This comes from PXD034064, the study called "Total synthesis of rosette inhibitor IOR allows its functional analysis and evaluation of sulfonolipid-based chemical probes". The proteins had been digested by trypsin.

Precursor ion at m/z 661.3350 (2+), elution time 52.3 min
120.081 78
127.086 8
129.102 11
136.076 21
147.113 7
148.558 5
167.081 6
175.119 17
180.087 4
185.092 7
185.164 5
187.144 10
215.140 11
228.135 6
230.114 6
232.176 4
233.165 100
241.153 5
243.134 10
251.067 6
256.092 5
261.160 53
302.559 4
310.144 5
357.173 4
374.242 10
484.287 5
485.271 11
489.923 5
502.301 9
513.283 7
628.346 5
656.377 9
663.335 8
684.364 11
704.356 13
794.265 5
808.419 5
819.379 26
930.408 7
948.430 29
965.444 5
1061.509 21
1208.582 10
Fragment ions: 233.165 [a2], 120.081 [imm. F], 261.160 [b2], 948.430 [b8], 819.379 [y7], 1061.509 [y9], 704.356 [y6], 215.140 [IE-CO internal], 129.102 [y1-H2O], 485.271 [b4-H2O], 243.134 [IE internal], 1208.582 [y10], 374.242 [b3], 502.301 [y4], 930.408 [b8-H2O], 147.113 [y1], 228.135 [NL internal], 484.287 [y4-H2O]
Assignment: IFIEDSDQNLK - 99%
Modified residues: none; Chemical formula: C58H92N14O21; Backbone bonds with an ion: 8 of 10; Source protein: AP-3 complex subunit delta (PTSG_05451, F2UB91)